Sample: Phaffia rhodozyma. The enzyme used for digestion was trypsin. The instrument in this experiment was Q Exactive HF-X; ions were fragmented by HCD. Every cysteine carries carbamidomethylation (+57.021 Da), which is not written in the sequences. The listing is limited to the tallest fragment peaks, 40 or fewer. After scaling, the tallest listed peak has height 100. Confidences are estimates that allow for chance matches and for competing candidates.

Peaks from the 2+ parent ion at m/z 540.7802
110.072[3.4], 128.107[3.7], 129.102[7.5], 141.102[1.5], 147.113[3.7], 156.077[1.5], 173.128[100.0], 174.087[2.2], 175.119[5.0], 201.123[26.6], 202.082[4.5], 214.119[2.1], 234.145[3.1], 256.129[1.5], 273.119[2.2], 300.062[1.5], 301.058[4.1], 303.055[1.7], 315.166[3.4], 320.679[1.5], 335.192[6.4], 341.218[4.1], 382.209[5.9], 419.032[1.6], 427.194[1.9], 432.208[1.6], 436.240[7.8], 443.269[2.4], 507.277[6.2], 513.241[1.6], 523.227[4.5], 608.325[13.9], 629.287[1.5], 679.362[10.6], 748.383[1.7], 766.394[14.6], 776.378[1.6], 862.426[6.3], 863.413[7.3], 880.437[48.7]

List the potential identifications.
TVNSATATTSK - 0.99

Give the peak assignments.
173.128 a2; 880.437 y9; 201.123 b2; 766.394 y8; 608.325 y6; 679.362 y7; 436.240 y4; 129.102 y1-H2O; 863.413 y9-NH3; 335.192 y3; 862.426 y9-H2O; 507.277 y5; 202.082 internal NS; 147.113 y1; 315.166 b3; 234.145 y2; 174.087 internal NS-CO; 273.119 internal NSA; 214.119 internal VN; 748.383 y8-H2O; 432.208 y9-NH3++

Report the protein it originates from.
Glucose repressible protein 2 (grg2, Q9C1U5), residues 18 to 28.